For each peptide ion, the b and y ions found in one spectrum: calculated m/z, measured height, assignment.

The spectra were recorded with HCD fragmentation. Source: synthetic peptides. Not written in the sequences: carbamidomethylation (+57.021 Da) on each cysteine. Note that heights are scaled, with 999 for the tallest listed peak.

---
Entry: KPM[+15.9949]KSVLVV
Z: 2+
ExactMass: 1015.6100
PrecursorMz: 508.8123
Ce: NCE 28
mz: [118.0863, 217.1547, 226.1550, 330.2387, 344.1965, 373.1904, 400.7386, 444.7648, 450.2728, 501.2854, 588.3174, 687.3858, 791.4695, 800.4698, 888.5223, 899.5383]
int: [100, 420, 40, 10, 30, 70, 340, 100, 999, 50, 30, 270, 10, 539, 80, 130]
annotation: ["y1", "y2", "b2", "y3", "b6^2", "b3", "b7^2", "y8^2", "b8^2", "b4", "b5", "b6", "y7", "b7", "y8", "b8"]

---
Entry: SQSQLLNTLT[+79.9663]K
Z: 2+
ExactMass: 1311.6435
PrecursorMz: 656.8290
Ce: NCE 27
mz: [147.1128, 216.0979, 303.1299, 328.1268, 431.1885, 441.2109, 542.2585, 544.2725, 549.2838, 613.3130, 769.3856, 771.3995, 882.4696, 1010.5282, 1097.5602]
int: [60, 839, 140, 80, 80, 20, 110, 160, 50, 30, 500, 30, 430, 70, 999]
annotation: ["y1", "b2", "b3", "y2", "b4", "y3", "y4", "b5", "y9^2", "y10^2", "y6", "b7", "y7", "y8", "y9"]

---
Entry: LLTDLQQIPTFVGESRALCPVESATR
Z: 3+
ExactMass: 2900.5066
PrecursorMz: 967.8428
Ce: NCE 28
mz: [175.1190, 227.1754, 276.1666, 282.1428, 328.2231, 434.2358, 443.2500, 556.3341, 673.8459, 684.3926, 759.3995, 766.8779, 812.4512, 816.4121, 889.9464, 919.4302, 925.5353, 940.4702, 988.9966, 1045.5386, 1109.5679, 1173.5972, 1230.1392, 1287.6527, 1338.1765]
int: [70, 190, 20, 10, 30, 60, 180, 60, 40, 60, 30, 60, 80, 40, 20, 20, 60, 60, 999, 260, 240, 190, 40, 60, 40]
annotation: ["y1", "b2", "y2", "y5^2", "b3", "y4", "b4", "b5", "y12^2", "b6", "y7", "y14^2", "b7", "y15^2", "y16^2", "y8", "b8", "y17^2", "y18^2", "y19^2", "y20^2", "y21^2", "y22^2", "y23^2", "y24^2"]

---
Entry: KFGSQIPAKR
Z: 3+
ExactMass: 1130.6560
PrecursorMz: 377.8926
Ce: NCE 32
mz: [175.1190, 236.1555, 303.2139, 333.1921, 374.2510, 400.2429, 428.7536, 471.3038, 502.2878, 548.2827, 584.3879, 661.3668, 712.4464, 799.4785, 856.4999]
int: [140, 160, 40, 10, 120, 10, 30, 999, 30, 110, 60, 10, 20, 20, 20]
annotation: ["y1", "y4^2", "y2", "b3", "y3", "y7^2", "y8^2", "y4", "y9^2", "b5", "y5", "b6", "y6", "y7", "y8"]

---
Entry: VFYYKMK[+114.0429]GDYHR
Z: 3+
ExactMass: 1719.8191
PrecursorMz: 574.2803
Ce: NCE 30
mz: [175.1190, 247.1441, 312.1779, 445.2174, 475.2412, 510.7376, 574.7851, 647.2896, 656.3168, 737.8484, 811.3826, 889.4275, 1020.4680, 1148.5630, 1311.6262]
int: [90, 150, 20, 30, 100, 50, 410, 180, 410, 999, 390, 110, 190, 70, 20]
annotation: ["y1", "b2", "y2", "y6^2", "y3", "y7^2", "y8^2", "y5", "y9^2", "y10^2", "y11^2", "y6", "y7", "y8", "y9"]

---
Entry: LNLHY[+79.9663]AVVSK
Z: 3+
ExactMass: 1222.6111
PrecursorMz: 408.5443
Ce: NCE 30
mz: [147.1128, 228.1343, 234.1448, 333.2133, 432.2816, 442.2073, 498.7493, 503.3188, 555.7708, 721.3069, 746.3484, 792.3440, 883.4073, 891.4124]
int: [559, 130, 999, 310, 70, 809, 280, 130, 280, 60, 360, 70, 240, 30]
annotation: ["y1", "b2", "y2", "y3", "y4", "y7^2", "y8^2", "y5", "y9^2", "b5", "y6", "b6", "y7", "b7"]

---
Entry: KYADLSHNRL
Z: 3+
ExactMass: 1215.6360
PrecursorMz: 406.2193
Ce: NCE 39
mz: [132.1019, 270.1561, 288.2030, 313.6721, 363.2027, 370.2141, 402.2459, 408.2060, 427.7276, 463.2462, 478.2296, 539.3049, 591.3137, 626.3369, 739.4210, 854.4479, 925.4850]
int: [70, 260, 120, 220, 30, 70, 799, 40, 60, 40, 120, 539, 60, 999, 390, 300, 190]
annotation: ["y1", "y4^2", "y2", "y5^2", "b3", "y6^2", "y3", "b7^2", "y7^2", "y8^2", "b4", "y4", "b5", "y5", "y6", "y7", "y8"]

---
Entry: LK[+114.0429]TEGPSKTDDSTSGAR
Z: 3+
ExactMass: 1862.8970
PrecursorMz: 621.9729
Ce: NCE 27
mz: [175.1190, 356.2292, 390.2096, 455.1991, 457.2769, 491.2572, 519.2465, 528.7878, 578.2892, 586.3013, 611.2889, 639.7997, 643.3409, 643.8148, 687.3308, 693.3162, 704.3210, 754.8448, 808.3431, 827.4258, 875.9138, 909.3908, 955.5207, 1037.4858, 1124.5178]
int: [10, 120, 30, 10, 40, 30, 30, 40, 120, 90, 70, 250, 30, 50, 20, 80, 110, 999, 90, 40, 140, 160, 20, 10, 10]
annotation: ["y1", "b2", "y4", "y9^2", "b3", "y5", "y10^2", "b9^2", "y6", "b10^2", "y12^2", "y13^2", "b5", "b11^2", "b12^2", "y7", "y14^2", "y15^2", "y8", "b7", "y16^2", "y9", "b8", "y10", "y11"]

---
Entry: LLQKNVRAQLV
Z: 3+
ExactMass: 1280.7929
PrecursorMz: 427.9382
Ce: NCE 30
mz: [118.0863, 227.1754, 231.1703, 355.2340, 426.7743, 462.2929, 464.2903, 483.3289, 526.3222, 582.8642, 584.8617, 586.3671, 597.3719, 685.4355, 696.4403, 799.4785, 852.5414, 923.5785, 927.5734, 1051.6371]
int: [470, 250, 100, 100, 60, 80, 20, 20, 999, 180, 40, 40, 20, 20, 10, 50, 10, 30, 20, 80]
annotation: ["y1", "b2", "y2", "b3", "b7^2", "b8^2", "y8^2", "b4", "b9^2", "b10^2", "y10^2", "y5", "b5", "y6", "b6", "y7", "b7", "b8", "y8", "b9"]

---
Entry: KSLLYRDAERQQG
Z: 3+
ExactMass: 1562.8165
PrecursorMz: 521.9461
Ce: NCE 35
mz: [204.0979, 216.1343, 480.2363, 488.2576, 561.7679, 618.3100, 674.8521, 680.8702, 688.3373, 718.3680, 803.3642]
int: [10, 20, 10, 20, 80, 130, 270, 10, 30, 999, 10]
annotation: ["y2", "b2", "y8^2", "y4", "y9^2", "y10^2", "y11^2", "b11^2", "y6", "y12^2", "y7"]